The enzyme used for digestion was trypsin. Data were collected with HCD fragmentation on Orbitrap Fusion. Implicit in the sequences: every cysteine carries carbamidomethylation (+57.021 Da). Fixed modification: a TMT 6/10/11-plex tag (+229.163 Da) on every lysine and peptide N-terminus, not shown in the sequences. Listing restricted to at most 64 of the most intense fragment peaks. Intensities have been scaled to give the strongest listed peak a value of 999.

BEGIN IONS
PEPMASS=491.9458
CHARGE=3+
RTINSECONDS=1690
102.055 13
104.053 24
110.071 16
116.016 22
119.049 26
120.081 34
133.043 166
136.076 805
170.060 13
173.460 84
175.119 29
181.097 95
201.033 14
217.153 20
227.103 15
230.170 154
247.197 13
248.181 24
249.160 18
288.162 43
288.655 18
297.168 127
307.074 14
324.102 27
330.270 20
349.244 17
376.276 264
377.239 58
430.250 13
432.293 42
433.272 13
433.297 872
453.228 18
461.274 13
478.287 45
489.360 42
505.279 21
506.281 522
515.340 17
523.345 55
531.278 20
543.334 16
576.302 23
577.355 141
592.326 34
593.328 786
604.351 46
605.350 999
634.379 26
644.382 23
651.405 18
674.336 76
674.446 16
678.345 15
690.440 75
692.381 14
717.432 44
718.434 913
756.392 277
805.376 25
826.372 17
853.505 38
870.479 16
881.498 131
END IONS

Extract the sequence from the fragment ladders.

Precursor (3+) at m/z 491.9458: neutral mass 1472.816 Da.

y series from the C-terminal end, starting value H2O + H+ (19.018):
y1 376.276: +357.258 = K(+229.16)
y2 433.297: +57.021 = G
y3 593.328: +160.031 = C(+57.02)
y4 756.392: +163.064 = Y
Delta (MH+ - last y): 717.43 = unidentified residues

b ions: N-terminus first, starting mass one proton (1.007):
b1 377.239: +376.232 = F with the terminal +229.16
b2 506.281: +129.042 = E
b3 605.350: +99.069 = V
b4 718.434: +113.084 = L/I
b5 881.498: +163.064 = Y
The last b ion falls 574.31 short of MH+ minus water, which corresponds to unidentified residues

The sequence assigned to this spectrum is FEVLYCGK, and its computed mass is 1472.810 Da. The mass differences alone cannot distinguish L from I.

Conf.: almost certain, 99%
Peak annotations: 102.055 (imm E), 120.081 (imm F), 133.043 (imm C(cam)), 136.076 (imm Y), 217.153 (y2++), 230.170 (tag ion), 288.655 (y3-NH3++), 297.168 (y3++), 324.102 (internal YC), 349.244 (a1+), 376.276 (y1+), 377.239 (b1+), 433.297 (y2+), 478.287 (a2+), 506.281 (b2+), 576.302 (y3-NH3+), 577.355 (a3+), 593.328 (y3+), 605.350 (b3+), 690.440 (a4+), 718.434 (b4+), 756.392 (y4+), 853.505 (a5+), 881.498 (b5+)